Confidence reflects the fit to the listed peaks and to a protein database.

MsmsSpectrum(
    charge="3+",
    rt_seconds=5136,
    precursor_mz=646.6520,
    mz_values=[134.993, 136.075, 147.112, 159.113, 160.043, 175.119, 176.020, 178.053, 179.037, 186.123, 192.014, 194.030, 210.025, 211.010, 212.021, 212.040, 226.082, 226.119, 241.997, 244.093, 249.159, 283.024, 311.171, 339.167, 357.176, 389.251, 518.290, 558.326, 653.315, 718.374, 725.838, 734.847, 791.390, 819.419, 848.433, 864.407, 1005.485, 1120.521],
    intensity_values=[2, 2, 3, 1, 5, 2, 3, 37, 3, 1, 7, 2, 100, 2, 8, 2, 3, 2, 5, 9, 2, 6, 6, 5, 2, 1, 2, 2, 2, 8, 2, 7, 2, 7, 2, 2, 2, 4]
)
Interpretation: ENILYGKDDATAEEITR - high, 99%
Modifications: none
Formula: C82H132N22O32
Calculated mass: 1936.9378 Da
Mass error: -1.9 ppm
Share of listed intensity explained: 24%
Measured neutral mass: 1936.934 Da
Order not fixed by the main ion series: E1-N2, G6-K7, D9-A10, A12-E13, I15-T16
Fragment matches: 136.075 -> imm. Y | 175.119 -> y1 | 186.123 -> y3-H2O^2+ | 226.082 -> b2-H2O | 244.093 -> b2 | 339.167 -> b3-H2O | 357.176 -> b3 | 389.251 -> y3 | 518.290 -> y4 | 653.315 -> y12^2+ | 718.374 -> y6 | 725.838 -> y13-H2O^2+ | 734.847 -> y13^2+ | 791.390 -> y14^2+ | 819.419 -> y7 | 1005.485 -> y9 | 1120.521 -> y10

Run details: The material is from Arabidopsis thaliana. Sample conditions: strain: Col-0; material: flower buds. Enzyme used for proteolysis: trypsin. Measurements were performed with Q Exactive as the instrument.